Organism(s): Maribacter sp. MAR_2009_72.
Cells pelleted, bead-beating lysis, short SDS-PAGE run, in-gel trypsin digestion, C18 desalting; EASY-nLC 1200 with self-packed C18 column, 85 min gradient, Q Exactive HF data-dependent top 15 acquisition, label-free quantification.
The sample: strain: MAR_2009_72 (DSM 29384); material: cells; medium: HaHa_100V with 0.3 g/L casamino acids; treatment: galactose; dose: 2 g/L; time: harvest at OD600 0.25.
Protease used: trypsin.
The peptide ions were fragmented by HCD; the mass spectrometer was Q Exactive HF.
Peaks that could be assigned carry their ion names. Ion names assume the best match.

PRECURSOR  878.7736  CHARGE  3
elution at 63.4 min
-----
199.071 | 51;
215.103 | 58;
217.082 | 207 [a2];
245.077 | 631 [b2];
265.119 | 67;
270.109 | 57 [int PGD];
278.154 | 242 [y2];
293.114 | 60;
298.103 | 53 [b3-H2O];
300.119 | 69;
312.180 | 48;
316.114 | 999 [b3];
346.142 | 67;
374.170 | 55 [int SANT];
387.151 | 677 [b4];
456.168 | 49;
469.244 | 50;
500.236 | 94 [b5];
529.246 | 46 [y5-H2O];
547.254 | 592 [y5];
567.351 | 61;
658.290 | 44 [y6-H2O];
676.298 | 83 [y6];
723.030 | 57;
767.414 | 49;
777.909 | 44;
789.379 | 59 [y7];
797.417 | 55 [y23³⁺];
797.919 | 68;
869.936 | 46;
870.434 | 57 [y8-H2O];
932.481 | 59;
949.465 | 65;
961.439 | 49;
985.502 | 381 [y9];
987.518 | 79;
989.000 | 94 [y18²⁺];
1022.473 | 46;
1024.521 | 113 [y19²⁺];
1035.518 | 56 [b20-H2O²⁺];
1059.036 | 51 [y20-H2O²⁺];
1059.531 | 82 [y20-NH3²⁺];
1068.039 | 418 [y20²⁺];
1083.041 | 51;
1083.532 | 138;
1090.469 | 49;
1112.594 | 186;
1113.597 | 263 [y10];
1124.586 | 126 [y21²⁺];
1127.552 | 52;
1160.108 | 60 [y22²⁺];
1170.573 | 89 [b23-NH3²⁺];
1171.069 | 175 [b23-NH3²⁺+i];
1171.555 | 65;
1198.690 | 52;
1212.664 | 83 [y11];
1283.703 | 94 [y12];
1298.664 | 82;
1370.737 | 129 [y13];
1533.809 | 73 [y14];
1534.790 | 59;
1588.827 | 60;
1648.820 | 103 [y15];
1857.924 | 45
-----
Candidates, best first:
1) DEAAISANTLDYSAVKPVLEPGDMK, firm, 99%
Modified residues: none; Calculated mass: 2633.2894 Da; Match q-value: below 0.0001; Neutral mass: 2633.299 Da; Residues whose order the peaks leave open: D1-E2, N8-L10, P17-V18, P21-D23, M24-K25